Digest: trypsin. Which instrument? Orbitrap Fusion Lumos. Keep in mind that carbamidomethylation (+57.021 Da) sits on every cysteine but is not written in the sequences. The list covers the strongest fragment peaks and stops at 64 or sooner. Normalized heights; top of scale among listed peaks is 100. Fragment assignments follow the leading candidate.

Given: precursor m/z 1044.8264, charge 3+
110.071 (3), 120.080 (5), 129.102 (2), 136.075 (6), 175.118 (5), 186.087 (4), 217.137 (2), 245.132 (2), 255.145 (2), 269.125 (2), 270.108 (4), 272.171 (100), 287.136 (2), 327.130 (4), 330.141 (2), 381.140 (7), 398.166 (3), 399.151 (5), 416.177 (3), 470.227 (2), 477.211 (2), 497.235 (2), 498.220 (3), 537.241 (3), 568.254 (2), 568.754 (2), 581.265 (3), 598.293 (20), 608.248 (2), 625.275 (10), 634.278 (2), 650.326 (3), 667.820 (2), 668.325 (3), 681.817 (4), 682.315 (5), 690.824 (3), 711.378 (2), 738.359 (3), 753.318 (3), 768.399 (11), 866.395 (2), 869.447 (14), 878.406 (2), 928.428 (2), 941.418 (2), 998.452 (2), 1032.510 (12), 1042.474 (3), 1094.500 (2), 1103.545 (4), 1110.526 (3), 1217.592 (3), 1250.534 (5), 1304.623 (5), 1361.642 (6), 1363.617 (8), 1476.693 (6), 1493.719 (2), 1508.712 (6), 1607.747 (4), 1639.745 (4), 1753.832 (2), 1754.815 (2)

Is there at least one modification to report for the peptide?
No modification to report.

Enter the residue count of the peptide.
The peptide is 29 residues long.

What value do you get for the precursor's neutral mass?
Evaluating 3 × (m/z − 1.00728) gives 3131.457 Da.

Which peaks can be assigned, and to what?
175.118 → y1 +R
272.171 → y2 +P
598.293 → y5 +PND
711.378 → y6 +L
768.399 → y7 +G
869.447 → y8 +T
1032.510 → y9 +Y
1103.545 → y10 +A
1217.592 → y11 +N
1304.623 → y12 +S
1361.642 → y13 +G
1508.712 → y14 +F
1639.745 → y15 +M
186.087 → b2 +QG
287.136 → b3 +T
416.177 → b4 +E
634.278 → b12++
690.824 → b13++ +I
1493.719 → b14 +L
255.145 → y2-NH3
581.265 → y5-NH3
269.125 → b3-H2O
270.108 → b3-NH3
398.166 → b4-H2O
399.151 → b4-NH3
497.235 → b5-H2O
498.220 → b5-NH3
941.418 → b9-H2O
568.254 → b11-H2O++
1250.534 → b12-NH3
625.275 → b12-H2O++
1363.617 → b13-NH3
681.817 → b13-H2O++
682.315 → b13-NH3++
1476.693 → b14-NH3
738.359 → b14-H2O++
1607.747 → b15-NH3
1753.832 → b16-H2O
1754.815 → b16-NH3
1042.474 → b20-NH3++
217.137 → int. LM-CO
245.132 → int. LM
327.130 → int. PND
330.141 → int. GSNA
110.071 → imm. H
120.080 → imm. F
136.075 → imm. Y
568.754 → b11-H2O++ 13C

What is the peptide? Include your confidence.
* QGTEVTDIDGHNILMFGSNAYTGLPNDPR [secure]

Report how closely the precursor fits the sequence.
Using the theoretical m/z of 1044.8279, one obtains an error of -1.4 ppm.